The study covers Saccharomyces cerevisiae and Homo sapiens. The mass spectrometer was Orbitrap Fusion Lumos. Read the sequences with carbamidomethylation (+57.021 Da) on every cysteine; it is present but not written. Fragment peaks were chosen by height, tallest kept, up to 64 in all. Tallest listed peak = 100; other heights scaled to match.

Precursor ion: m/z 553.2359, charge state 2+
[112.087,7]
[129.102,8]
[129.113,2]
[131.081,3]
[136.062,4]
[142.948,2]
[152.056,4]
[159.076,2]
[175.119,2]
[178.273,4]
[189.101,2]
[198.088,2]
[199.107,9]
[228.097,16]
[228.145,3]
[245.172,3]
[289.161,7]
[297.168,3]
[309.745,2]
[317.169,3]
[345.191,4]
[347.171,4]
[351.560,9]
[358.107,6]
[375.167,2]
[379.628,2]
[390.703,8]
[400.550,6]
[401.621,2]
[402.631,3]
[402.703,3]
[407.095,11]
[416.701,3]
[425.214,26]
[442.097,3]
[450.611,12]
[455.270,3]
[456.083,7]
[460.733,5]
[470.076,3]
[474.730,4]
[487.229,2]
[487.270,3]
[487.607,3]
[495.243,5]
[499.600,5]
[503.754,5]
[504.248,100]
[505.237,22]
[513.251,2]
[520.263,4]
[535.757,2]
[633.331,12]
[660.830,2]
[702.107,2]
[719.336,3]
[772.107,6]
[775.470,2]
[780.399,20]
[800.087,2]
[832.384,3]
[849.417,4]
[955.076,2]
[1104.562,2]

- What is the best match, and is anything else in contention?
  1. SAS(ph)FKSENR (prob. 0.99)

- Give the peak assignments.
  imm R-NH3 at 112.09, imm R at 129.11, a2+ at 131.08, b2+ at 159.08, y1+ at 175.12, b3-H3PO4+ at 228.10, y2+ at 289.16, y5++ at 317.17, b4-H3PO4+ at 375.17, y6++ at 390.70, y7-H3PO4++ at 425.21, y8-H3PO4++ at 460.73, y4-H2O+ at 487.23, p-H3PO4++ at 504.25, y4+ at 505.24, y5+ at 633.33, b7-H3PO4+ at 719.34, y6+ at 780.40, y7-H3PO4+ at 849.42

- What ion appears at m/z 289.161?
  The peak at m/z 289.161 is the ion y2+, which here means the last 2 residues (NR), charge 1+.

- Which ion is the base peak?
  It is p-H3PO4++ at m/z 504.248: the whole peptide after loss of phosphoric acid.

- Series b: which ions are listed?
  b2.